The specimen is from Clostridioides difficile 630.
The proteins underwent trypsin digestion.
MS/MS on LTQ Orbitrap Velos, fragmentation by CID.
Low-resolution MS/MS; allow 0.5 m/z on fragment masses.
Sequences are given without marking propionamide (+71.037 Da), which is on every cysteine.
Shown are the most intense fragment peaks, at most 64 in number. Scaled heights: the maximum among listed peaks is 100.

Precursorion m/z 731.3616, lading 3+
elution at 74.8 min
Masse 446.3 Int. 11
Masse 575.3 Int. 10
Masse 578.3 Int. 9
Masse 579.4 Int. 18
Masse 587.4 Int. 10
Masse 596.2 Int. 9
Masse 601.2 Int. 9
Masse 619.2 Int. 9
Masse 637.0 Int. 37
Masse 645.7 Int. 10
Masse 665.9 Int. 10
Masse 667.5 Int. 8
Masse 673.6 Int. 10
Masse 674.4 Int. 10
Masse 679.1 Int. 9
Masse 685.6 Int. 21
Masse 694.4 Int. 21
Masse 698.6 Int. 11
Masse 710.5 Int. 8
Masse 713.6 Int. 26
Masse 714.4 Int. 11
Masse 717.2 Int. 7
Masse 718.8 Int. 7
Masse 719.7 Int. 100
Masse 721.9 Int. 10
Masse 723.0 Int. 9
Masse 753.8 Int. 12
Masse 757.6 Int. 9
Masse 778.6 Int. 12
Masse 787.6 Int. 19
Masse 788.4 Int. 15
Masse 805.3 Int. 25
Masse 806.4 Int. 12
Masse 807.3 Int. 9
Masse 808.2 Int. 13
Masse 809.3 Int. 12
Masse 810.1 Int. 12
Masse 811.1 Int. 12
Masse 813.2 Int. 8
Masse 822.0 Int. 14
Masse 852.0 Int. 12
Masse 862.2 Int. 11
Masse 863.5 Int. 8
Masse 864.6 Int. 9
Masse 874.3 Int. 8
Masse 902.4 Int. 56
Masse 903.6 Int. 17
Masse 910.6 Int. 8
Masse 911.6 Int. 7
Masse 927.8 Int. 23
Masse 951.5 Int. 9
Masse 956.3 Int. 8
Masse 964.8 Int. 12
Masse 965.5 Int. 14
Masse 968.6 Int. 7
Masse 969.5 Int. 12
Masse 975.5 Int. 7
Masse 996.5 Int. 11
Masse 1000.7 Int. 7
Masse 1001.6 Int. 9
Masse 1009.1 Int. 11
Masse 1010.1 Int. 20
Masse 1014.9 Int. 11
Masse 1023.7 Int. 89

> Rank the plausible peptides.
ENEVM(+15.99)SVGLDTVNNVESLVK
Estimated probability: 99%

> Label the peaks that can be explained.
mz,ion
446.3,y4
575.3,y5
596.2,b11++
619.2,b5
637.0,b12-H2O++
645.7,b12++
665.9,y12++
674.4,y6
787.6,y15++
805.3,b7
806.4,b7 13C
862.2,b8
902.4,y8
903.6,y8 13C
910.6,y17++
975.5,b9
1001.6,y9
1023.7,b19++

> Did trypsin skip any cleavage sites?
No, none.